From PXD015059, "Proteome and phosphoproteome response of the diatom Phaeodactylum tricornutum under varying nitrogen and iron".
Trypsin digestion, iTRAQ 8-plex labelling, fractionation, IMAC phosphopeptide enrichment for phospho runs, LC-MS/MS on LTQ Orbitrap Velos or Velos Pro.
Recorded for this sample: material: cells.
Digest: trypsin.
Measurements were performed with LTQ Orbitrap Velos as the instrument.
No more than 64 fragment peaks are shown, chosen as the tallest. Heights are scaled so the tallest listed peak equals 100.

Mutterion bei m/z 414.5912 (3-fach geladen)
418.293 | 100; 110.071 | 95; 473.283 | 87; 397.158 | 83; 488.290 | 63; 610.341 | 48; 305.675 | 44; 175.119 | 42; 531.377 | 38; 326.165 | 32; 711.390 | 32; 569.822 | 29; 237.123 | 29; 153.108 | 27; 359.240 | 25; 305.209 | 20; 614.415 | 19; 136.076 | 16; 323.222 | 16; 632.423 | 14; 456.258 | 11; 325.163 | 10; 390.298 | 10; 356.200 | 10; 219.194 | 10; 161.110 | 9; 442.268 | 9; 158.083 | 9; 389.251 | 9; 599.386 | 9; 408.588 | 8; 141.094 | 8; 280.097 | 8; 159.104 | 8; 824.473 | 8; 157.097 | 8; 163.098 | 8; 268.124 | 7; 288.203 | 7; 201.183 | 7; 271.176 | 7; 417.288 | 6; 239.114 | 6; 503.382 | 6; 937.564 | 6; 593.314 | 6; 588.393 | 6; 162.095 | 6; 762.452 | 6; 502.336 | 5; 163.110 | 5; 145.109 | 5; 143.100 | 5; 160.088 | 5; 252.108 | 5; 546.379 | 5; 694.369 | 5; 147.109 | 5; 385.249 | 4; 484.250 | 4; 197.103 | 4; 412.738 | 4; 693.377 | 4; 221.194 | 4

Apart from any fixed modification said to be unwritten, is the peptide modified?
Yes. Reportable: an iTRAQ 8-plex tag on the N-terminus.

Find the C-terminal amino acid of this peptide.
R (arginine).

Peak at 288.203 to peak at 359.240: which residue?
A gap of 71.037 fits alanine (A), residue mass 71.037.

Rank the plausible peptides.
#1 (itraq8)-LLTHNALR, 0.99

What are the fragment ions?
m/z 175.119: y1
m/z 288.203: y2
m/z 359.240: y3
m/z 473.283: y4
m/z 610.341: y5
m/z 305.675: y5(2+)
m/z 711.390: y6
m/z 356.200: y6(2+)
m/z 824.473: y7
m/z 412.738: y7(2+)
m/z 418.293: b1
m/z 531.377: b2
m/z 632.423: b3
m/z 385.249: b4(2+)
m/z 442.268: b5(2+)
m/z 271.176: y2-17
m/z 456.258: y4-17
m/z 593.314: y5-17
m/z 693.377: y6-18
m/z 694.369: y6-17
m/z 614.415: b3-18
m/z 390.298: a1
m/z 503.382: a2
m/z 408.588: precursor-18(3+)
m/z 239.114: int TH
m/z 252.108: int HN
m/z 110.071: Imm-H

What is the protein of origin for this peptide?
Uncharacterized protein (PTTT1_LOCUS6558, A0A8J9S0M6), residues 3 to 10.